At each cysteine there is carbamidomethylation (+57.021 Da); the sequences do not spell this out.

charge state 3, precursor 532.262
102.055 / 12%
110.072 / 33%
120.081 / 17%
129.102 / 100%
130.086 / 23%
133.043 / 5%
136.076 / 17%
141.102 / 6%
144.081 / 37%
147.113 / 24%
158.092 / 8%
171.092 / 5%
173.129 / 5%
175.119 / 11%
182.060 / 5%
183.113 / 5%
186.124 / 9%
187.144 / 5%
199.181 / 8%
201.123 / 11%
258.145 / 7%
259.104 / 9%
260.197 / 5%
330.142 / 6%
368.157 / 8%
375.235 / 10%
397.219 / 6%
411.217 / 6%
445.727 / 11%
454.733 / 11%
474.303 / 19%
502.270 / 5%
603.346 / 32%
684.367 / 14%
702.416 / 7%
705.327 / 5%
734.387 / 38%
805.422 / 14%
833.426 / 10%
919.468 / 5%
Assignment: GKDTSCLAERWSGK
Assignment confidence: 60%
Lower-ranked matches: none found
Precursor neutral mass: 1593.764 Da
Peak assignments: {"147.11": "y1", "833.43": "y7", "705.33": "y12^2", "186.12": "b2", "129.10": "y1-H2O", "130.09": "y1-NH3", "102.06": "Imm-E", "133.04": "Imm-C(cam)"}
Probably mixed in: GSNAMEVTVR/2 at m/z 532.26, with y1 175.12, b3 259.10, b4 330.14, y3 375.24, y4 474.30, y5 603.35, y6 734.39, y7 805.42, y8 919.47

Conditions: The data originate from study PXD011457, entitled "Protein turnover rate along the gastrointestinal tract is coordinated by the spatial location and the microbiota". Derived from Mus musculus. The peptides come from proteins digested with trypsin. Precursor fragmentation: HCD.